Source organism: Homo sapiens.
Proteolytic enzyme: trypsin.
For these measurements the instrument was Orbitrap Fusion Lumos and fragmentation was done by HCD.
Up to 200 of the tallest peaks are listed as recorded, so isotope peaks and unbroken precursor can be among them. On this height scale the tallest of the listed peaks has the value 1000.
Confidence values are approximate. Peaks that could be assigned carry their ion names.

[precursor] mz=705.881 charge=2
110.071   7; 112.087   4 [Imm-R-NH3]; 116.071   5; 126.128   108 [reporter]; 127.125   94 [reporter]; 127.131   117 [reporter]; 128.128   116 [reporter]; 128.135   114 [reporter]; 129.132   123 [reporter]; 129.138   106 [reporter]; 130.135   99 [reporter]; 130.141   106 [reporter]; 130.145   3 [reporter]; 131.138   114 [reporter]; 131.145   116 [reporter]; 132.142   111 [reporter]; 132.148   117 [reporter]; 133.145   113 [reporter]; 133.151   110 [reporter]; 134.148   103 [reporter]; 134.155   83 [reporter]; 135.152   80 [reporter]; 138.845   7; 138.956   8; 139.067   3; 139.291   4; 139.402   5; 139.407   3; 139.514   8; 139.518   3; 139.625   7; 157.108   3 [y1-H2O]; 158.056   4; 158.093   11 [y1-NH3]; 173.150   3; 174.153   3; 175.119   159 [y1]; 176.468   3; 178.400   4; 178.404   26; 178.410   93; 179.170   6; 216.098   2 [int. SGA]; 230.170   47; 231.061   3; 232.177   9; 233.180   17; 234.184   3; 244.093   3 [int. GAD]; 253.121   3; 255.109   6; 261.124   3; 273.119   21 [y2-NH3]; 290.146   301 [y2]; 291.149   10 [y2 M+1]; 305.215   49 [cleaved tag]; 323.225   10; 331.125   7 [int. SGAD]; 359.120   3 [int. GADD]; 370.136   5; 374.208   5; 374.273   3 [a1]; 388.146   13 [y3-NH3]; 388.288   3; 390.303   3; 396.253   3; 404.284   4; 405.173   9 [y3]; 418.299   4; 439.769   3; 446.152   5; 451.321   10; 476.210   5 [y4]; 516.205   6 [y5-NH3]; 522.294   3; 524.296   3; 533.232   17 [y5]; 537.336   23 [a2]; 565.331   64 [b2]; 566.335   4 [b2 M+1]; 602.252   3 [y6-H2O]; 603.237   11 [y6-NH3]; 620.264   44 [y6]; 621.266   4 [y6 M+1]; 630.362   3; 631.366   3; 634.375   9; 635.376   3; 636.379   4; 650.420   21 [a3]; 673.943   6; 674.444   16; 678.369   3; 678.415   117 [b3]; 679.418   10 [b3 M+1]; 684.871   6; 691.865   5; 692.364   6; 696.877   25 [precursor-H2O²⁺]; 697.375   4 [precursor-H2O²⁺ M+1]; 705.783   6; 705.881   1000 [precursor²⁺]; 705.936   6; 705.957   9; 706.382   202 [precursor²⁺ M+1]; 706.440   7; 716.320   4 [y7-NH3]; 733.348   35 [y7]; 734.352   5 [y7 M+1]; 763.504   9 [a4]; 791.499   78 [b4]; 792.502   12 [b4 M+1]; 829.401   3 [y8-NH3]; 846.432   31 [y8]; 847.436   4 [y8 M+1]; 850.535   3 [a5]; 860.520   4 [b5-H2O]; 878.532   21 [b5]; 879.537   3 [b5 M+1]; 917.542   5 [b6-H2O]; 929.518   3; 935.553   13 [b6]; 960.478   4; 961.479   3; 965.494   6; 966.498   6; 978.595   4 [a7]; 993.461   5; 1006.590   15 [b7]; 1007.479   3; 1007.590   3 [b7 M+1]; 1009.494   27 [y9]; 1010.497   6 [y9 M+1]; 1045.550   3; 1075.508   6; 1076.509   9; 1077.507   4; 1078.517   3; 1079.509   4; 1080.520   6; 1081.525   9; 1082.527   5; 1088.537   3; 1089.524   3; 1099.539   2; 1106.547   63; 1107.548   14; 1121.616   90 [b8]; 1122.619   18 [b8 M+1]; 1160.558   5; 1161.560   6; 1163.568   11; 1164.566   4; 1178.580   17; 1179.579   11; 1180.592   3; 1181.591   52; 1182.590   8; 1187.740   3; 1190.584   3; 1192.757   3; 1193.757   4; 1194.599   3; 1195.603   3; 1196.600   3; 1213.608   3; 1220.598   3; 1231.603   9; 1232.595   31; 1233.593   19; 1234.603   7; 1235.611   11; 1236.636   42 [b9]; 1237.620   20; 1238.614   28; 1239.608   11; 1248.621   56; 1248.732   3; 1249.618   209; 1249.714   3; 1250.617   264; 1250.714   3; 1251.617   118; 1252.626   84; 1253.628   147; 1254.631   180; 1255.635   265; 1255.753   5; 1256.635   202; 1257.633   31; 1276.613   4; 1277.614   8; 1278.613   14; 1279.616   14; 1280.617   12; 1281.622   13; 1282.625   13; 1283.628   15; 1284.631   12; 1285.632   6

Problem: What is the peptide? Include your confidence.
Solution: (tmtpro)-PYLISGADDR
Match confidence: 0.99

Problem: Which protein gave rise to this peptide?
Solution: Coatomer subunit beta' (COPB2, P35606), residues 200 to 209.

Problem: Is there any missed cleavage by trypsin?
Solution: Zero.

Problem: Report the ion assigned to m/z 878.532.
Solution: m/z 878.532 is b5: the first 5 residues (PYLIS), charge 1+.